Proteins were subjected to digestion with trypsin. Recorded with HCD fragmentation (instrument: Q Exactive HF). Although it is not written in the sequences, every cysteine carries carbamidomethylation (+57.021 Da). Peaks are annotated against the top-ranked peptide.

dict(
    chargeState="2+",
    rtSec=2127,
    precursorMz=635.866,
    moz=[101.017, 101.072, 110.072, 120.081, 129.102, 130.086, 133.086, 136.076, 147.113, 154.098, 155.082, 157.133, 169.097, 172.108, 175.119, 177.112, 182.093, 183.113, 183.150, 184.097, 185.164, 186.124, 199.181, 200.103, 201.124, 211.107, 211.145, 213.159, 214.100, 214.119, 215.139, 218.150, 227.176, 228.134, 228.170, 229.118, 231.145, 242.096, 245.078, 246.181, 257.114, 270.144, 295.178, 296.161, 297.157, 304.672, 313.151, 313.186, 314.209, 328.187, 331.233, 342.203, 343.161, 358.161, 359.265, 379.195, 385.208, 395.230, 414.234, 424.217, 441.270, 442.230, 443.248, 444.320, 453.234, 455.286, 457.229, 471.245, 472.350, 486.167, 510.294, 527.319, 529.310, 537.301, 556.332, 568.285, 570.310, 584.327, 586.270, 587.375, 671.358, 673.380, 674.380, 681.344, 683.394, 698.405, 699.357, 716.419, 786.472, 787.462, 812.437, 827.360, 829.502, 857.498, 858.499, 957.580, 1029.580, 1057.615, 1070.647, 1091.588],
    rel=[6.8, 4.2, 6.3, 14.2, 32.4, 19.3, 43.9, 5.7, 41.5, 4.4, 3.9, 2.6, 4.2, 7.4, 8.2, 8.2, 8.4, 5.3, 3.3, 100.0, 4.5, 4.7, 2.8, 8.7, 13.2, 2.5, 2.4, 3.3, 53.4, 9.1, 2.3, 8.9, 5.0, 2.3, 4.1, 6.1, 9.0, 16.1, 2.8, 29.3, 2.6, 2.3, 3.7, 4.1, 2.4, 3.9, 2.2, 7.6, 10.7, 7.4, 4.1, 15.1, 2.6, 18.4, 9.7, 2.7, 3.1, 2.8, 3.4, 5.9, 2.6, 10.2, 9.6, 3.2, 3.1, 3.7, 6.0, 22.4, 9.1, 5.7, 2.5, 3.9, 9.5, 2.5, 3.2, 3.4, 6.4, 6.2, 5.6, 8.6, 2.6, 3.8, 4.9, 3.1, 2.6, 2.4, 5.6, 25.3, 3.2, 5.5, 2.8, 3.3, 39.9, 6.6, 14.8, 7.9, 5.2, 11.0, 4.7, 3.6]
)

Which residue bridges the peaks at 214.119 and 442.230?
Gap 228.111: lysine (K) with succinylation, residue mass 228.111.

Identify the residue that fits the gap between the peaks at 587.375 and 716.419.
The gap comes to 129.044. The residue that fits is glutamate (E), residue mass 129.043.

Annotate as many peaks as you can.
147.113 (y1 +K) | 246.181 (y2 +V) | 359.265 (y3 +I) | 472.350 (y4 +L) | 587.375 (y5 +D) | 716.419 (y6 +E) | 829.502 (y7 +L) | 1057.615 (y8 +K(+100.02)) | 529.310 (y8^2) | 214.119 (b3 +GGV) | 442.230 (b4 +K(+100.02)) | 129.102 (y1-18) | 130.086 (y1-17) | 228.170 (y2-18) | 698.405 (y6-18) | 424.217 (b4-18) | 537.301 (b5-18) | 186.124 (a3) | 414.234 (a4) | 342.203 (DLI internal) | 358.161 (LED internal) | 385.208 (GVK(+100.02) internal) | 441.270 (VK(+100.02)L internal) | 453.234 (K(+100.02)LE-18 internal) | 471.245 (K(+100.02)LE internal) | 570.310 (VK(+100.02)LE internal) | 586.270 (K(+100.02)LED internal)

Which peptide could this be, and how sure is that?
#1 GGVK(+100.02)LEDLIVK (fairly confident, 90%)